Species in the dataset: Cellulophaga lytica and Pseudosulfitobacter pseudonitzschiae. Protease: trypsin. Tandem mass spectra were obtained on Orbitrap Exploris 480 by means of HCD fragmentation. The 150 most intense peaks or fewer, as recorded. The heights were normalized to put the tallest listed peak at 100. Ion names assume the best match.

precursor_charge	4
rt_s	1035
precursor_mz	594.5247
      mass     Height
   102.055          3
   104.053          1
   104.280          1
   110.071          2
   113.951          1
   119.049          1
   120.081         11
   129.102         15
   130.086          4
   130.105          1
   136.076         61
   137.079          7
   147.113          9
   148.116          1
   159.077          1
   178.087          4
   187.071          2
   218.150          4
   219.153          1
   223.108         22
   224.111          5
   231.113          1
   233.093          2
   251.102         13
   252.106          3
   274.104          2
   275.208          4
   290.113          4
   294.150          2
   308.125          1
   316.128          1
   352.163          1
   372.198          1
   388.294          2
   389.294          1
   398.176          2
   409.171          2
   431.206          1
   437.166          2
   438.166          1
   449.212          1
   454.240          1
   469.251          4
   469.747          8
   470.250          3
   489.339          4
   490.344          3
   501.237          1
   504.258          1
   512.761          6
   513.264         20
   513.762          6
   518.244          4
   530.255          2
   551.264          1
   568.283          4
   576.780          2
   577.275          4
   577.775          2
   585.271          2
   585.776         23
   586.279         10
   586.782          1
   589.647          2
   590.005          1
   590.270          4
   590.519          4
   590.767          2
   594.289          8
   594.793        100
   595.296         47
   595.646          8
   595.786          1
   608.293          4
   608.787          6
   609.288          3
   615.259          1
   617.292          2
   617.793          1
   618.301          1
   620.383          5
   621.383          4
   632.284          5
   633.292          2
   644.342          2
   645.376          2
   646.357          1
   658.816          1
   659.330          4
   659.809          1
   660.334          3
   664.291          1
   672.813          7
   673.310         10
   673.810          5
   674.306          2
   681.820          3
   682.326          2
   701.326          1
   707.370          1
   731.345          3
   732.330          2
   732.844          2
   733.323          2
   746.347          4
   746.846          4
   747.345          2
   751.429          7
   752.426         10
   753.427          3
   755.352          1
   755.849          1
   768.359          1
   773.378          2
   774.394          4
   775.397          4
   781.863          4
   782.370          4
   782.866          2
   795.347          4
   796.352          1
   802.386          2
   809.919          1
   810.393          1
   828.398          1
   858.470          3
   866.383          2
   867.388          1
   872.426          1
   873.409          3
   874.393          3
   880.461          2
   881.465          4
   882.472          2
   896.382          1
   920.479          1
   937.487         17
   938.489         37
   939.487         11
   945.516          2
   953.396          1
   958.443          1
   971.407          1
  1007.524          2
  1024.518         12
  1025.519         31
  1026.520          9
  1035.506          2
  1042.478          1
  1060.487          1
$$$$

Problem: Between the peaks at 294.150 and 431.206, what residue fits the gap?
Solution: The separation is 137.056, consistent with histidine (H) at residue mass 137.059.

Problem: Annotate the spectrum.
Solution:
102.055: Imm-E
104.053: Imm-M
110.071: Imm-H
120.081: Imm-F
129.102: y_1-H2O
130.086: y_1-NH3
130.105: y_1-H2O isotope
136.076: Imm-Y
137.079: Imm-Y isotope
147.113: y_1
148.116: y_1 isotope
294.150: y_2
398.176: y_6 2+
431.206: y_3
454.240: y_4-CH4SO
518.244: y_4
551.264: b_9-NH3 2+
568.283: y_5-CH4SO
590.270: precursor-NH3 4+
590.519: precursor-NH3 4+ isotope
590.767: precursor-NH3 4+ 2nd isotope
608.293: b_10-H2O 2+
608.787: b_10-NH3 2+
609.288: b_10-NH3 2+ isotope
615.259: y_5-NH3
617.292: b_10 2+
617.793: b_10 2+ isotope
632.284: y_5
633.292: y_5 isotope
672.813: b_11-H2O 2+
673.310: b_11-NH3 2+
673.810: b_11-NH3 2+ isotope
674.306: b_11-NH3 2+ 2nd isotope
681.820: b_11 2+
682.326: b_11 2+ isotope
731.345: y_6-CH4SO
746.347: b_12-H2O 2+
746.846: b_12-NH3 2+
747.345: b_12-NH3 2+ isotope
755.352: b_12 2+
755.849: b_12 2+ isotope
781.863: b_13-H2O 2+
782.370: b_13-H2O 2+ isotope
782.866: b_13-H2O 2+ 2nd isotope
795.347: y_6
796.352: y_6 isotope
802.386: y_7-CH4SO
866.383: y_7
867.388: y_7 isotope

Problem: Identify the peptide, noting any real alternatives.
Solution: QFKVSREDQDEFAYNSHM[Oxidation]K
Confidence in the match: 99%
Apparently also in the isolation window: YSGEMMTLKK/2 at m/z 594.29, with b_2 251.102, y_2 275.208, b_3 308.125, y_3 388.294, b_4 437.166, y_4 489.339, y_5 620.383, y_7 880.461, y_8 937.487, y_9 1024.518